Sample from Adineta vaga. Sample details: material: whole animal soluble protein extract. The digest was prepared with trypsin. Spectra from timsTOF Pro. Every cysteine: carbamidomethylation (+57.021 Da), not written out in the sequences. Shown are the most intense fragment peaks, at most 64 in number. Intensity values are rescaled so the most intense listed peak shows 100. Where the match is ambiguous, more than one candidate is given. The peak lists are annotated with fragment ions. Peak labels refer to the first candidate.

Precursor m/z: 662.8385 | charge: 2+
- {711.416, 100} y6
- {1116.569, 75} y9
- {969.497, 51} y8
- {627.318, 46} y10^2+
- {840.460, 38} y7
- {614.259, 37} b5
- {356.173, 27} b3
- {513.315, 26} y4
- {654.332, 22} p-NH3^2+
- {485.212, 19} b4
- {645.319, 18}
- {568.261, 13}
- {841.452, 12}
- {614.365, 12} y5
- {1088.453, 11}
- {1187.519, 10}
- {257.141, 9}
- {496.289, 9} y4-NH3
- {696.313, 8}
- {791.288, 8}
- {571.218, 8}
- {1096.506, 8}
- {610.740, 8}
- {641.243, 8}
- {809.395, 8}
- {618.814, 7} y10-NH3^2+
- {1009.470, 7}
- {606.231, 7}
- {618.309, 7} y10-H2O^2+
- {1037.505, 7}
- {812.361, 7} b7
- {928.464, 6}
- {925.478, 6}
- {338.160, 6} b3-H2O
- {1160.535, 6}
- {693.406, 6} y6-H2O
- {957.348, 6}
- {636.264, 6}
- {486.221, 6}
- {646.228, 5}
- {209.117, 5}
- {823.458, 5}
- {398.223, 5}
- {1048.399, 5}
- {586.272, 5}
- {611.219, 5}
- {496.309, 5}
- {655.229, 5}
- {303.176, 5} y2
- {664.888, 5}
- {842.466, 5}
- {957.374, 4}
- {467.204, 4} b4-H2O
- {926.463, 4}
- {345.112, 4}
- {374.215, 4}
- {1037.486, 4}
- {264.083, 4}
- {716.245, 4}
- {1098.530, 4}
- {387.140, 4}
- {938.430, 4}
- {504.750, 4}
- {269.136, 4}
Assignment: AHFEEPTPIQR
Match confidence: 99%
Other contenders: none close
Chemical formula: C59H89N17O18
Calculated mass: 1323.6571 Da
Error: +4.0 ppm
Intensity explained: 63%
Observed mass: 1323.662 Da